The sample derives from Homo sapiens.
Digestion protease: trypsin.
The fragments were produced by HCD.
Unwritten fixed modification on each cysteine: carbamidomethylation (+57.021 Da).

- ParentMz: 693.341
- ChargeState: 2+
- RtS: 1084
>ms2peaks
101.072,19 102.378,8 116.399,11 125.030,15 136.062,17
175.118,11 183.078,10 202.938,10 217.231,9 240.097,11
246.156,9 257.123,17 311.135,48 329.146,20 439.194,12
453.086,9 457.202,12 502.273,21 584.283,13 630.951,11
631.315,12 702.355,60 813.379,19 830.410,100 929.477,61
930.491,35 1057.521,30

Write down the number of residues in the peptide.
Residue count: 12.

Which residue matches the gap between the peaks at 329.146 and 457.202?
Peak-to-peak difference 128.056; matches glutamine (Q), residue mass 128.059.

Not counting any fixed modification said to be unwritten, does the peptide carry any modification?
No modification to report.

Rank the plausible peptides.
EAQQVQAEQQAR
Certainty: 0.99

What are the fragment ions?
{"101.072": "imm(Q)", "175.118": "y1", "183.078": "b2-H2O", "246.156": "y2", "257.123": "internal QQ", "311.135": "b3-H2O", "329.146": "b3", "439.194": "b4-H2O", "457.202": "b4", "502.273": "y4", "631.315": "y5", "702.355": "y6", "813.379": "y7-NH3", "830.410": "y7", "929.477": "y8"}

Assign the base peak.
For m/z 830.410, the assignment is y7: the last 7 residues (QAEQQAR), charge 1+.

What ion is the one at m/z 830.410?
m/z 830.410 represents y7, namely the last 7 residues (QAEQQAR), charge 1+.

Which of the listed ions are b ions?
b3 and b4.

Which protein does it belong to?
Fas-binding factor 1 (FBF1, Q8TES7), residues 997 to 1008.